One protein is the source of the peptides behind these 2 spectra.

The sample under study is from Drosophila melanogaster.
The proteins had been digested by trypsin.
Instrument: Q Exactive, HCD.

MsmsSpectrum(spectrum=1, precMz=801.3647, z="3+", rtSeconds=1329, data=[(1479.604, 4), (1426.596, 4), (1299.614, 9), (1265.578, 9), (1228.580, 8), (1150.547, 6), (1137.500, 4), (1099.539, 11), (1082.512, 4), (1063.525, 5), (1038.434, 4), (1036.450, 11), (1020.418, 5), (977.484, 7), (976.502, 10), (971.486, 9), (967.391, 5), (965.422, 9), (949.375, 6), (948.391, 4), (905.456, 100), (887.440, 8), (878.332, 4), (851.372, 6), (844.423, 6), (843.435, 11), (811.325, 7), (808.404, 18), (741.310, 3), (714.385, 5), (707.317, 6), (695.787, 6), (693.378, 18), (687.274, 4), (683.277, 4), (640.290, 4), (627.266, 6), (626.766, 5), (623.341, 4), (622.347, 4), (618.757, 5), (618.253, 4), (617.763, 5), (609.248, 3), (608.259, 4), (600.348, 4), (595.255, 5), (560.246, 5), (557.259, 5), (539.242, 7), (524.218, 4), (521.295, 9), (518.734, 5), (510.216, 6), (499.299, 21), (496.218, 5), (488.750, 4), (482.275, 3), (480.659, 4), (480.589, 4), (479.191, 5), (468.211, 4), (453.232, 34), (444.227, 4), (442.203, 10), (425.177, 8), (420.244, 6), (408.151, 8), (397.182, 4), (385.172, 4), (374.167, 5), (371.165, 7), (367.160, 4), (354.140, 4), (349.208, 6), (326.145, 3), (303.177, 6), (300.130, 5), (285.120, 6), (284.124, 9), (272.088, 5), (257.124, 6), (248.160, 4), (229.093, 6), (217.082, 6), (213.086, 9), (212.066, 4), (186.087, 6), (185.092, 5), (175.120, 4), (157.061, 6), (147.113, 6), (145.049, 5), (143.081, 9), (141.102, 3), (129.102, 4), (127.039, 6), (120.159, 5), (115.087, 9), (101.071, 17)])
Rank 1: AANNAAGHGSNATDSSAPN[Deamidated]ATTATTK
Posterior probability: 99%
Fragment annotation: a2 (115.087), y1-H2O (129.102), b2 (143.081), y1 (147.113), internal PN[Deamidated]-CO (185.092), internal AN (186.087), internal PN[Deamidated] (213.086), internal TD (217.082), internal NN (229.093), y2 (248.160), b3 (257.124), internal APN[Deamidated] (284.124), internal ANN (300.130), y3 (349.208), b4-NH3 (354.140), b4 (371.165), b9-NH3++ (374.167), internal PN[Deamidated]AT (385.172), y4 (420.244), b5-NH3 (425.177), b5 (442.203), y9-H2O++ (444.227), y9++ (453.232), y10++ (488.750), b6-NH3 (496.218), b12-NH3++ (510.216), b12++ (518.734), y5 (521.295), internal PN[Deamidated]ATTA (557.259), b13-H2O++ (560.246), b14-H2O++ (617.763), b14-NH3++ (618.253), b14-NH3++ 13C (618.757), y6 (622.347), b14++ (626.766), b14++ 13C (627.266), y7 (693.378), b8 (707.317), y8 (808.404), b10 (851.372), y9-H2O (887.440), y9 (905.456), b11-NH3 (948.391), b11 (965.422), y10 (976.502), b12 (1036.450), y11 (1063.525), b13 (1137.500), y12 (1150.547), y13 (1265.578), b16 (1426.596), b17-H2O (1479.604)

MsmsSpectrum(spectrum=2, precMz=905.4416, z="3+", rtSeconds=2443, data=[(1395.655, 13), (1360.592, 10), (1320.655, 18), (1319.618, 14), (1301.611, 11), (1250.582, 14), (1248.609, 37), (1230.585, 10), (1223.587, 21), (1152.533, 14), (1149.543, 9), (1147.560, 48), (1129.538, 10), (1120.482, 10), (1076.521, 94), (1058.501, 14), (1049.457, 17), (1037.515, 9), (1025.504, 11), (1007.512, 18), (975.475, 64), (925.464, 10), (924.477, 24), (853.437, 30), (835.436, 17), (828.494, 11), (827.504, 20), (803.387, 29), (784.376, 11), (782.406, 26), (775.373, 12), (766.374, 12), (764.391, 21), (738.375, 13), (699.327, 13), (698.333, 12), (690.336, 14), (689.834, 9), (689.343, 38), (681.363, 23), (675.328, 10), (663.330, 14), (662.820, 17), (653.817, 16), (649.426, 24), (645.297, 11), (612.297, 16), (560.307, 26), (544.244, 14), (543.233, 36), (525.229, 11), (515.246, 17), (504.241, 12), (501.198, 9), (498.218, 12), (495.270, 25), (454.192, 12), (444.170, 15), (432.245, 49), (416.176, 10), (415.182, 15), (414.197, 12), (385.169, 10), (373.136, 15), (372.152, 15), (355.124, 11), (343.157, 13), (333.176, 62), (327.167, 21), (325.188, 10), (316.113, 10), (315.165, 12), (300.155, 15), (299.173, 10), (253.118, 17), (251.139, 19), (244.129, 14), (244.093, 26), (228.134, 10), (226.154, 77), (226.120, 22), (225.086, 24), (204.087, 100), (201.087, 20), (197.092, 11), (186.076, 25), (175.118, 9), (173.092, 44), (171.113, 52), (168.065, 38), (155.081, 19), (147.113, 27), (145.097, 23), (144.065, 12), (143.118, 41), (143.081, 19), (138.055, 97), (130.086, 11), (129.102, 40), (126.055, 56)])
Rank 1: VAEDGAPKPATN[Deamidated]ATAATATATNEQVGEK
Posterior probability: 95%
Fragment annotation: y1-H2O (129.102), y1-NH3 (130.086), a2 (143.118), y1 (147.113), b2 (171.113), internal GAP (226.120), internal DGA (244.093), internal ATA (244.129), b3 (300.155), y3-H2O (315.165), internal AED (316.113), y3 (333.176), internal NEQ (372.152), internal AEDG (373.136), internal PATN[Deamidated] (385.169), internal EQVG (414.197), b4 (415.182), internal ATNE (416.176), y4 (432.245), b5-H2O (454.192), a6 (515.246), b6-H2O (525.229), b6 (543.233), y5 (560.307), b13++ (612.297), b14-H2O++ (653.817), b14++ (662.820), y6 (689.343), b15-NH3++ (689.834), b15-NH3++ 13C (690.336), b15++ (698.333), b17-H2O++ (775.373), b17++ (784.376), y7 (803.387), y9 (975.475), b11 (1037.515), y10-H2O (1058.501), y10 (1076.521), y11-H2O (1129.538), y11 (1147.560), b12 (1152.533), b13 (1223.587), y12-H2O (1230.585), y12 (1248.609), y13-H2O (1301.611), b15 (1395.655)

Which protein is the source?
Trailer hitch, isoform H (tral, M9PF20).

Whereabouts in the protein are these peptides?
VAEDGAPKPATNATAATATATNEQVGEK (432-459), AANNAAGHGSNATDSSAPNATTATTK (615-640).

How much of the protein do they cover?
They account for 54 of the protein's 657 residues (8%).